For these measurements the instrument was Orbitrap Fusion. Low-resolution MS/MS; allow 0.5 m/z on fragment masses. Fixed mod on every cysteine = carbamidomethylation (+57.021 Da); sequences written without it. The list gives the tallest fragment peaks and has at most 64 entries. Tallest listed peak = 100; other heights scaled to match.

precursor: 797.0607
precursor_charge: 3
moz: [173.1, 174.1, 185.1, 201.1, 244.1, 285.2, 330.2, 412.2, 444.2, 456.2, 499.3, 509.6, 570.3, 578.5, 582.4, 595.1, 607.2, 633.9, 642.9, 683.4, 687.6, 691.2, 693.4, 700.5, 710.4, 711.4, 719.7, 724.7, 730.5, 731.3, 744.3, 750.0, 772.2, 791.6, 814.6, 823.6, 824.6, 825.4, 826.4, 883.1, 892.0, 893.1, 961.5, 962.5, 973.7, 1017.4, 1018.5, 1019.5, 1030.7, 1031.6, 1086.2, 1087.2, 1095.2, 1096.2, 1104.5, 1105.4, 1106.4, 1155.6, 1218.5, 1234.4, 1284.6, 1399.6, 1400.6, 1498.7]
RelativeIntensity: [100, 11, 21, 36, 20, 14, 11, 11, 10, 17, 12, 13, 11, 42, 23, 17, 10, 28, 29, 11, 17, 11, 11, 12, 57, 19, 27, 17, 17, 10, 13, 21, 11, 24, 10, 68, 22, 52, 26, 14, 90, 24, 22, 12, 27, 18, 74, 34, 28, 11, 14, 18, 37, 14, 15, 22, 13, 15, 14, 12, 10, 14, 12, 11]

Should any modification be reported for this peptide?
Yep: a heavy SILAC label on K13 and a heavy SILAC label on R20.

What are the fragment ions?
185.1 (y1 +R(+10.01)), 412.2 (y3 +NI), 582.4 (y5 +GI), 710.4 (y6 +Q), 825.4 (y7 +D), 961.5 (y8 +K(+8.01)), 1018.5 (y9 +G), 1155.6 (y10 +H), 578.5 (y10^2+), 1284.6 (y11 +E), 642.9 (y11^2+), 1399.6 (y12 +D), 700.5 (y12^2+), 1498.7 (y13 +V), 750.0 (y13^2+), 823.6 (y14^2+ +F), 892.0 (y15^2+ +H), 595.1 (y15^3+), 973.7 (y16^2+ +Y), 1030.7 (y17^2+ +N), 687.6 (y17^3+), 1095.2 (y18^2+ +E), 730.5 (y18^3+), 201.1 (b2 +SL), 330.2 (b3 +E), 444.2 (b4 +N), 607.2 (b5 +Y), 744.3 (b6 +H), 1105.4 (b9 +FVD), 1234.4 (b10 +E), 693.4 (y6-NH3), 633.9 (y11-H2O^2+), 814.6 (y14-H2O^2+), 883.1 (y15-H2O^2+), 1086.2 (y18-H2O^2+), 173.1 (a2), 711.4 (y6 isotope), 826.4 (y7 isotope), 962.5 (y8 isotope), 1019.5 (y9 isotope), 1106.4 (b9 isotope), 1400.6 (y12 isotope)

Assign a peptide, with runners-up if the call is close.
SLENYHFVDEHGK(+8.01)DQGINIR(+10.01)
Confidence in the match: very high